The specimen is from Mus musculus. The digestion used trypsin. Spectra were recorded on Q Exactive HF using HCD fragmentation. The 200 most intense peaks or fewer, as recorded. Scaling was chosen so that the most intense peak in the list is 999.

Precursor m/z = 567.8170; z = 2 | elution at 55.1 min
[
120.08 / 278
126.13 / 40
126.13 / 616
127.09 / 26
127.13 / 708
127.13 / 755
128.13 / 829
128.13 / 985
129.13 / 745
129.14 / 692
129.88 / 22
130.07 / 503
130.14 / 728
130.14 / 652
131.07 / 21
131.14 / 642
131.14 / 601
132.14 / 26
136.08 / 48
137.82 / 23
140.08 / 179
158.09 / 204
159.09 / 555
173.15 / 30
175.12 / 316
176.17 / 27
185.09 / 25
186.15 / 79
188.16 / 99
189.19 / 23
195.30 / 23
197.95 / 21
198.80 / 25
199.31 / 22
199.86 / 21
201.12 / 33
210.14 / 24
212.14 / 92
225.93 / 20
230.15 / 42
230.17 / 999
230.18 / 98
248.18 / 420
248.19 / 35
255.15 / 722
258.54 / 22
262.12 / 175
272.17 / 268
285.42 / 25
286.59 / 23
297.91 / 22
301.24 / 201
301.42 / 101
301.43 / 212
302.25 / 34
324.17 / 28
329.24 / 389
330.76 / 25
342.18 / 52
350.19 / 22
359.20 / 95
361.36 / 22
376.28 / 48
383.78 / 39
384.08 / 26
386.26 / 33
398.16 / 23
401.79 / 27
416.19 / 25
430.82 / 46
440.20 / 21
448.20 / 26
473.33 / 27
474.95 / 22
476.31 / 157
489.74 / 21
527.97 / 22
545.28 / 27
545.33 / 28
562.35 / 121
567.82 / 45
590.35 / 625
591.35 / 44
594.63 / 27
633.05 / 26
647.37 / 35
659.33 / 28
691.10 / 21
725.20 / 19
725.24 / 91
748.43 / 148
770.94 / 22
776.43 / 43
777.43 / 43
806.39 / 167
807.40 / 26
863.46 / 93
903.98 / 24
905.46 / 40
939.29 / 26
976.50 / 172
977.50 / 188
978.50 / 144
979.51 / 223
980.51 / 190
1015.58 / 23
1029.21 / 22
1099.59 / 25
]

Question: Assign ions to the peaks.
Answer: [(120.08, "Imm-F"), (126.13, "reporter ion"), (126.13, "reporter ion"), (127.13, "reporter ion"), (127.13, "reporter ion"), (128.13, "reporter ion"), (128.13, "reporter ion"), (129.13, "reporter ion"), (129.14, "reporter ion"), (130.14, "reporter ion"), (130.14, "reporter ion"), (131.14, "reporter ion"), (131.14, "reporter ion"), (132.14, "reporter ion iso1"), (158.09, "y1-NH3"), (159.09, "Imm-W"), (175.12, "y1"), (185.09, "int. SP"), (230.17, "tag ion"), (255.15, "y2-NH3"), (262.12, "int. FN"), (272.17, "y2"), (301.24, "a1"), (302.25, "a1 iso1"), (329.24, "b1"), (342.18, "y3-NH3"), (359.20, "y3"), (448.20, "int. FNW"), (476.31, "b2"), (545.28, "y4"), (562.35, "a3"), (567.82, "parent++"), (590.35, "b3"), (591.35, "b3 iso1"), (659.33, "y5"), (748.43, "a4"), (776.43, "b4"), (777.43, "b4 iso1"), (806.39, "y6"), (807.40, "y6 iso1"), (863.46, "b5")]

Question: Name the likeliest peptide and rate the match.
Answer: (tmt)-VFNWSPR
Confidence in the match: 99%
Alternative assignments: -

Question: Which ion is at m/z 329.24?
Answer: The ion at m/z 329.24 is b1, corresponding to the first residue (V), charge 1+.

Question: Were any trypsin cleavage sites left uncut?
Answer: Missed sites: 0.